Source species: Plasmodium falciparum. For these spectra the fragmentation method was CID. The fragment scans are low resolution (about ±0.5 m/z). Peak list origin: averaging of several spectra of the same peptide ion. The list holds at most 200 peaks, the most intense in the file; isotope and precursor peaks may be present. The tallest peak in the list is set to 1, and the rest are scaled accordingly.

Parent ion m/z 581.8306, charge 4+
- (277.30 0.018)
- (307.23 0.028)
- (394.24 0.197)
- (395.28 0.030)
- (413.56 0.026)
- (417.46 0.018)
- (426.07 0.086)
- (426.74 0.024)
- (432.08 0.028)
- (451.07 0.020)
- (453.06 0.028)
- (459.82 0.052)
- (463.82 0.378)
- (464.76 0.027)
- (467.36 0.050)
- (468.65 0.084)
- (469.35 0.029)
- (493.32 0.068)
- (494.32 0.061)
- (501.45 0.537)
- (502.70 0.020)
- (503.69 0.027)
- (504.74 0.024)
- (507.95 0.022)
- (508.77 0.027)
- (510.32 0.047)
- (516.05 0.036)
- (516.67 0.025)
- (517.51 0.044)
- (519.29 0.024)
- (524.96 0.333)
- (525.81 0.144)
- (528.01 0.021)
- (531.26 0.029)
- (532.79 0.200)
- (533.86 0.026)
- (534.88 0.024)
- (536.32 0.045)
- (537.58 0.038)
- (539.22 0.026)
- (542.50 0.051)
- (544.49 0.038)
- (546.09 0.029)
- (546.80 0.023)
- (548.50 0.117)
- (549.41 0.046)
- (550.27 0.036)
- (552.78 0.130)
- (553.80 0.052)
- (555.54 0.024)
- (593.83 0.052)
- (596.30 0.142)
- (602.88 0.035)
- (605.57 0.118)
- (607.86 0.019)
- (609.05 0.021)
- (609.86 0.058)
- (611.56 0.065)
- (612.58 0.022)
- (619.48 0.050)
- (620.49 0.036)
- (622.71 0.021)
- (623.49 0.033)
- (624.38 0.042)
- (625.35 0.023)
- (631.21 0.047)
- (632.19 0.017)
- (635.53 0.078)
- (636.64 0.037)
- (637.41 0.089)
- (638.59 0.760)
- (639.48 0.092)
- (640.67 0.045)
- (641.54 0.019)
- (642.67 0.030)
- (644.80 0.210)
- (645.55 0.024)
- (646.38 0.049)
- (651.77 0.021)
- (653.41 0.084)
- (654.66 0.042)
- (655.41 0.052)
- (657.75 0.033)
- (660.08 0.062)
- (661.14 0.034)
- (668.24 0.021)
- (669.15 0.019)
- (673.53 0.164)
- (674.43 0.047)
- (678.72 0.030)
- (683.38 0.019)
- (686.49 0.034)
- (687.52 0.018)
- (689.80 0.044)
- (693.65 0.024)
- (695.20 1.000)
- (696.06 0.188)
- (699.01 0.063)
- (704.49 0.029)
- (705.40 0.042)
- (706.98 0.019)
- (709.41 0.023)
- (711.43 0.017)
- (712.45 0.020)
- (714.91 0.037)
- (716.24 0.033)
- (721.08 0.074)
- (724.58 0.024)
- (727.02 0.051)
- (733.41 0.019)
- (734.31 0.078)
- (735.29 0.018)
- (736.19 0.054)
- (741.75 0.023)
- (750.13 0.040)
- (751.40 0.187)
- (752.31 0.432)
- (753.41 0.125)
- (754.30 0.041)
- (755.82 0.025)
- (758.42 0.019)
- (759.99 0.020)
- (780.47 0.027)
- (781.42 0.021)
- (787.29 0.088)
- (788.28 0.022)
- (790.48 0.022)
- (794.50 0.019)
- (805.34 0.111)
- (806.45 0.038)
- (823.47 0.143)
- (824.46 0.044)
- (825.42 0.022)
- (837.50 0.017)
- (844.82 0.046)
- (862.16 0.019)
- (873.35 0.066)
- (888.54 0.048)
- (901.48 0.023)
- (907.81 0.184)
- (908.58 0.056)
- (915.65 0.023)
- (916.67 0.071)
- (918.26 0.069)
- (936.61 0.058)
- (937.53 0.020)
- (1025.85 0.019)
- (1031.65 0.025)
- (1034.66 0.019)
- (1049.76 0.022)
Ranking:
#1 KLPQSVKPGNIILIADGSVSC[Carbamidomethyl]K (0.99)
Modifications: carbamidomethylation on C21; Share of listed intensity explained: 38%
Peaks accounted for: y2 = 307.23, y3 = 394.24, y3 isotope = 395.28, b12+++ = 426.07, b13+++ = 463.82, b4 = 467.36, b9++ or y9++ = 468.65, y4 = 493.32, b14+++ = 501.45, y6 = 637.41, y12++ or b12++ = 638.59, b19+++ = 644.80, b6 = 653.41, b20+++ = 673.53, b14++ = 751.40, y7 = 752.31, y7 isotope = 753.41, b15++ = 787.29, y8-H2O = 805.34, y8 = 823.47, y8 isotope = 824.46, y9 = 936.61, y9 isotope = 937.53